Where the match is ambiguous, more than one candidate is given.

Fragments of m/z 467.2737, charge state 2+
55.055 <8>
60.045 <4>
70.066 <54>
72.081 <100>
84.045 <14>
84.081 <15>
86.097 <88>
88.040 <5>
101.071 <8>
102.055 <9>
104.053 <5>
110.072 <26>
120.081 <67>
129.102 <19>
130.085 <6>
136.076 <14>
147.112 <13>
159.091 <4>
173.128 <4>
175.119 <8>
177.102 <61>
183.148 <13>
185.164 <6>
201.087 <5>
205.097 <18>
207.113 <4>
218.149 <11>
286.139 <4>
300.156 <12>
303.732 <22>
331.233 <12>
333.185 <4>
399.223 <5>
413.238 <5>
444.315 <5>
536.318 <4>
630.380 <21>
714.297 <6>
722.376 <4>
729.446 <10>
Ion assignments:
mz,ion
72.081,immonium V
84.045,immonium E-H2O
84.081,immonium K-NH3
86.097,immonium L/I
102.055,immonium E
120.081,immonium F
129.102,y1-H2O
130.085,y1-NH3
147.112,y1
177.102,a2
205.097,b2
218.149,y2
286.139,internal VGE
300.156,internal GEI
331.233,y3
399.223,internal VGEI
413.238,internal GEIL
444.315,y4
630.380,y6
729.446,y7
Match: GFVGEILAK (0.99)
Modified residues: none | Cleavages seen: 6 of 8 | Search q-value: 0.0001 | Measured neutral mass: 932.533 Da

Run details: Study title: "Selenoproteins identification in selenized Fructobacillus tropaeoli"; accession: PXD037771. The sample was sourced from Fructobacillus tropaeoli. Enzyme: trypsin. The measurements used Q Exactive HF as the mass spectrometer and HCD for fragmentation.